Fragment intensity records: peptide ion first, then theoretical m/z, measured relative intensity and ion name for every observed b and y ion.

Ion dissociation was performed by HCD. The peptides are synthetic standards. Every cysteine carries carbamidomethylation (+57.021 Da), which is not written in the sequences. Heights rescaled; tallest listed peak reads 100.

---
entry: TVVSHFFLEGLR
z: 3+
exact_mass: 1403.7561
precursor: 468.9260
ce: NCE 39
peakList:
  175.119: 63  # y1
  201.123: 30  # b2
  288.203: 6  # y2
  294.179: 4  # y5++
  345.224: 40  # y3
  474.267: 29  # y4
  509.777: 25  # y8++
  553.293: 9  # y9++
  587.351: 29  # y5
  602.827: 4  # y10++
  734.420: 85  # y6
  881.488: 100  # y7
  1018.547: 12  # y8
  1105.579: 5  # y9

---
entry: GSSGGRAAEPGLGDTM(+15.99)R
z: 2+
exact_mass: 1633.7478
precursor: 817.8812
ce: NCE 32
peakList:
  175.119: 29  # y1
  423.202: 40  # y3
  502.237: 13  # b6
  538.229: 3  # y4
  573.274: 6  # b7
  644.311: 8  # b8
  645.317: 3  # y12++
  673.828: 2  # y13++
  765.356: 4  # y7
  773.354: 100  # b9
  862.409: 33  # y8
  927.428: 15  # b11
  991.451: 6  # y9
  1040.512: 12  # b12
  1062.488: 4  # y10
  1097.533: 4  # b13
  1133.526: 8  # y11
  1212.560: 90  # b14
  1313.608: 6  # b15
  1460.643: 3  # b16

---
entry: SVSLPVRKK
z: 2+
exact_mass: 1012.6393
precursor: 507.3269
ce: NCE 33
peakList:
  147.113: 18  # y1
  187.108: 26  # b2
  274.140: 25  # b3
  275.208: 2  # y2
  314.219: 18  # y5++
  370.761: 4  # y6++
  414.277: 8  # y7++
  431.309: 2  # y3
  463.811: 2  # y8++
  530.377: 3  # y4
  627.430: 100  # y5
  740.514: 12  # y6
  827.546: 76  # y7
  867.541: 3  # b8